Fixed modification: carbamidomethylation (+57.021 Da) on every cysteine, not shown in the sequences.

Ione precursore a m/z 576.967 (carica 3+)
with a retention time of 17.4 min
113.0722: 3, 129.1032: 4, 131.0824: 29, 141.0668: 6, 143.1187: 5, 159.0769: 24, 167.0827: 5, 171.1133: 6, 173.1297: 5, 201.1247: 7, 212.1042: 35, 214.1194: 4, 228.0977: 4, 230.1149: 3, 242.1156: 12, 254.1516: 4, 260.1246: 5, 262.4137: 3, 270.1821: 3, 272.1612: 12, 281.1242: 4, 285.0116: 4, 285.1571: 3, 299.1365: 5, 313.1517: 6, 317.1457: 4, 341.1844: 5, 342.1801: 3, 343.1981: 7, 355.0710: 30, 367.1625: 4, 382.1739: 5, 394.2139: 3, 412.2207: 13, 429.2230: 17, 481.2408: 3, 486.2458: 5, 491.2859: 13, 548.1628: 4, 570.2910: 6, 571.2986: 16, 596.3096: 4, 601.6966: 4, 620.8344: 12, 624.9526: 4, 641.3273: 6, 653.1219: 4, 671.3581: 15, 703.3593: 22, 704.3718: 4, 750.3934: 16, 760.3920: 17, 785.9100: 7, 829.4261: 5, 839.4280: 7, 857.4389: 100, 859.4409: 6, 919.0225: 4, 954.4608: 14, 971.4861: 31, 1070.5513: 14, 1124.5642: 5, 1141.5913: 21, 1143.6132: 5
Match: ASASATVAVN(+0.98)PGPDTKGKG
Match probability: 99%
Elemental formula: C72H121N21O28 | Calculated monoisotopic mass: 1727.8690 Da | Organism: Homo sapiens | Precursor neutral mass: 1727.879 Da | Stretches of unproven order: N10-P13, D14-K16, G17-G19
Peak labels: 131.0824 is y3^2 | 141.0668 is b2-18 | 143.1187 is internal-VA-28 | 159.0769 is b2 | 171.1133 is internal-VA | 173.1297 is internal-TV-28 | 201.1247 is internal-TV | 212.1042 is b3-18 | 230.1149 is b3 | 242.1156 is internal-SAT-18 | 254.1516 is internal-ATV-18 | 260.1246 is internal-SAT | 270.1821 is internal-VAV | 272.1612 is internal-ATV | 299.1365 is b4-18 | 317.1457 is b4 | 343.1981 is internal-ATVA | 367.1625 is internal-N(+0.98)PGP | 486.2458 is y10^2 | 570.2910 is b7-18 | 571.2986 is y12^2 | 596.3096 is internal-PGPDTK | 620.8344 is y13^2 | 641.3273 is b8-18 | 671.3581 is y14^2 | 750.3934 is y16^2 | 785.9100 is y17^2 | 829.4261 is y18^2 | 839.4280 is y9-17 | 954.4608 is y10-17 | 971.4861 is y10 | 1070.5513 is y11 | 1124.5642 is b13 | 1141.5913 is y12

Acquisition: The sample material stems from Homo sapiens. These are HCD spectra.